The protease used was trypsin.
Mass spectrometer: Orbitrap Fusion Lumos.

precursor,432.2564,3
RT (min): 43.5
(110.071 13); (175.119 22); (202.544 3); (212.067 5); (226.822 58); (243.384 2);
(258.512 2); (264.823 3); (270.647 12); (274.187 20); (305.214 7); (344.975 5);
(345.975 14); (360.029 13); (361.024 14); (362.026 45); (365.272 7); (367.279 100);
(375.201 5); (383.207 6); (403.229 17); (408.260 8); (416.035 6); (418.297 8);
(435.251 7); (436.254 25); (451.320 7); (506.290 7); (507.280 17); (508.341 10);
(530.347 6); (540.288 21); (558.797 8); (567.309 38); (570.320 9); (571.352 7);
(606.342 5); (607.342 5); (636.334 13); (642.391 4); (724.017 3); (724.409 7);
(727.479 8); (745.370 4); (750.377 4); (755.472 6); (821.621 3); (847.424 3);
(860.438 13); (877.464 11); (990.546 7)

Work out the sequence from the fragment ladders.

The precursor m/z of 432.2564 at charge 3+ translates to a neutral mass of 1293.747 Da.

We read the y series from the C-terminus, starting from water plus a proton (19.018):
y1 175.119: +156.101 = R
y2 274.187: +99.068 = V
y3 403.229: +129.042 = E
y4 540.288: +137.059 = H
y6 724.409: +184.121 = a gap (could be A + L/I, in either order)
y7 877.464: +153.055 = H(+15.99)
Between the last y ion and the whole peptide (MH+): 417.29 = L/I with the terminal +304.21

b ladder, read from the N-terminal end, beginning with a proton (1.007):
b1 418.297: +417.290 = L/I with the terminal +304.21
b2 571.352: +153.055 = H(+15.99)
b3 642.391: +71.039 = A
b4 755.472: +113.081 = L/I

The matched sequence, [TMTpro]-IH[Oxidation]AIHEVR, has a theoretical mass of 1293.748 Da. Telling L from I takes more than these masses.

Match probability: 90%
What each peak is: {"y1": 175.119, "y4": 540.288, "y2": 274.187, "y3": 403.229, "y7-NH3": 860.438, "imm(H)": 110.071, "y4++": 270.647, "y7": 877.464, "a4": 727.479, "b1": 418.297, "b2": 571.352, "y6": 724.409, "tag ion": 305.214, "b4": 755.472, "b3": 642.391}